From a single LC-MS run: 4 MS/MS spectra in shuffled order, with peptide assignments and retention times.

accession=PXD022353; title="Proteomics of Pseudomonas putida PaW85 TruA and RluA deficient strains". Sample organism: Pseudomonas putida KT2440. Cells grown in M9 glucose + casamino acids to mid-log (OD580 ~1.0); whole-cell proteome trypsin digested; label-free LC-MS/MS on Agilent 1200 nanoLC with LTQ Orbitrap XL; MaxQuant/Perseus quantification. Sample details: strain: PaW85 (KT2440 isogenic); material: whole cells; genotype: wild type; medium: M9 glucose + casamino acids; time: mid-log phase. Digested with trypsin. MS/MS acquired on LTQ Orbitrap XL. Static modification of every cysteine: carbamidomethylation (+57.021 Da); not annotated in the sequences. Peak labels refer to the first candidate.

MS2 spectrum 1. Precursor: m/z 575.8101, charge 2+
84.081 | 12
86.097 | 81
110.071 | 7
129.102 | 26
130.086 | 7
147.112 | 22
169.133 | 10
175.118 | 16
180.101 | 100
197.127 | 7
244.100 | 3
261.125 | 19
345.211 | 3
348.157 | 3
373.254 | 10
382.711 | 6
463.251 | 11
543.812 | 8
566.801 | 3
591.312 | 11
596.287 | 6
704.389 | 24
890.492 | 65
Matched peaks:
immonium L/I 86.097
y9 890.492
y1-H2O 129.102
y7 704.389
y1 147.112
b2 261.125
immonium K-NH3 84.081
y6 591.312
y5 463.251
prec-CH4SO(2+) 543.812
y1-NH3 130.086
b2-CH4SO 197.127
b3 348.157
prec-H2O(2+) 566.801
Top hit: LM(+15.99)SVIQGATSK
Probability correct: 99%
RT: 69.1 min

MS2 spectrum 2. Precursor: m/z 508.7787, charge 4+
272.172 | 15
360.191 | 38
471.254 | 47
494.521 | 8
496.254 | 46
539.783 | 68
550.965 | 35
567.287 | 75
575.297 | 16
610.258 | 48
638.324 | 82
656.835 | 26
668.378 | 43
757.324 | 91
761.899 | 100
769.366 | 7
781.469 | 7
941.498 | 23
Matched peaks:
y14(2+) 761.899
y10(2+) 539.783
y9(2+) 471.254
y7 668.378
y10(3+) 360.191
y15(3+) 550.965
y12(2+) 656.835
y9 941.498
y11(2+) 575.297
y2 272.172
y18(4+) 494.521
y8 781.469
Top hit: GPNLKPLYAHCLGGGPKPR
Probability correct: 99%
Probably co-isolated: HEQSAGFMAATYGR/3 at m/z 509.23, with y4 496.254, y5 567.287, b6 610.258, y6 638.324, b7 757.324, y7 769.366
RT: 90.8 min

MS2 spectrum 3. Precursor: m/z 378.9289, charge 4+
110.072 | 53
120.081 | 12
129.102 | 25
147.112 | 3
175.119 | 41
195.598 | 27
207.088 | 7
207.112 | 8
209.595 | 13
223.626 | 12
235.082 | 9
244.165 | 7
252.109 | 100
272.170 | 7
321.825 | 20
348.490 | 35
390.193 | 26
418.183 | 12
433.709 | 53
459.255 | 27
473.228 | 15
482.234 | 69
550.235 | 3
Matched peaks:
b2 252.109
y8(2+) 482.234
y7(2+) 433.709
immonium H 110.072
y1 175.119
y6(2+) 390.193
y8(3+) 321.825
y8-H2O(2+) 473.228
b4-H2O(2+) 209.595
b4-H2O 418.183
y3(2+) 223.626
immonium F 120.081
b2-NH3 235.082
b5 550.235
Top hit: HNPSNPSFADRDR
Probability correct: 99%
RT: 37.7 min

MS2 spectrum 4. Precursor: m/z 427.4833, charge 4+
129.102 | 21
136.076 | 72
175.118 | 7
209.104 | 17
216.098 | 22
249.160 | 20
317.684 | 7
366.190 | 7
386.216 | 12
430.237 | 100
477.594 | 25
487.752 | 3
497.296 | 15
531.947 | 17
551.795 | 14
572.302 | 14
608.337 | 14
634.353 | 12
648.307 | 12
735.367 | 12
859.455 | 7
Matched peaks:
y7(2+) 430.237
immonium Y 136.076
y12(3+) 477.594
SQ internal 216.098
y1-H2O 129.102
a2 249.160
y13(3+) 531.947
y4 497.296
y10(2+) 608.337
y9(2+) 551.795
y5 634.353
y7 859.455
y5(2+) 317.684
y8(2+) 487.752
Top hit: LYSQIKDPQHHGRK
Probability correct: 99%
RT: 33.1 min